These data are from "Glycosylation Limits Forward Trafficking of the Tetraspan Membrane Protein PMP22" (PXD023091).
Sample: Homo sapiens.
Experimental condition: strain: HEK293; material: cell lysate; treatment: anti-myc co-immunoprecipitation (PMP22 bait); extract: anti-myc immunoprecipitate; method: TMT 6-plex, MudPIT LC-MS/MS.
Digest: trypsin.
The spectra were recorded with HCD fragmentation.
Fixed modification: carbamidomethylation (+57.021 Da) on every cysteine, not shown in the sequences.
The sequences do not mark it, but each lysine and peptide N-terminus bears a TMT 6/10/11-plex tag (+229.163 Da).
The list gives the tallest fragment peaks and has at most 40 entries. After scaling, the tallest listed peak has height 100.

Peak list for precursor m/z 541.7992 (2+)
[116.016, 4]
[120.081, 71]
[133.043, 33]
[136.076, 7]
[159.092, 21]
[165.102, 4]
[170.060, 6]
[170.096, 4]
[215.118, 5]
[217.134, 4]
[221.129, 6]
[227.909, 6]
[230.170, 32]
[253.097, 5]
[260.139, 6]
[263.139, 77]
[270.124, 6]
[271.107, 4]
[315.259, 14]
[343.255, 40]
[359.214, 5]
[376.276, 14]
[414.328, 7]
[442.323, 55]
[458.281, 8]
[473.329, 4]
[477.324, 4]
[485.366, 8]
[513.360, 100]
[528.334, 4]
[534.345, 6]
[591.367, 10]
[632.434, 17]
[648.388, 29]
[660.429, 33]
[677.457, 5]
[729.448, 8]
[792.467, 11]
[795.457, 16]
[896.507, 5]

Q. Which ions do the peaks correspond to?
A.
| m/z | ion |
|---|---|
| 263.139 | y2 +PF |
| 343.255 | b1 +L |
| 442.323 | b2 +V |
| 513.360 | b3 +A |
| 660.429 | b4 +F |
| 315.259 | a1 |
| 414.328 | a2 |
| 485.366 | a3 |
| 632.434 | a4 |
| 120.081 | F immonium |
| 133.043 | C(cam) immonium |
| 230.170 | cleaved tag |

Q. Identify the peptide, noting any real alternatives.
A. LVAFCPF, 90%

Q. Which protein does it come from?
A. Nucleolar protein 56 (NOP56, O00567), residues 48 to 54.

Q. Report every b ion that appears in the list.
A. b1, b2, b3 and b4.

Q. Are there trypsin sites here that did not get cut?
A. No missed cleavages.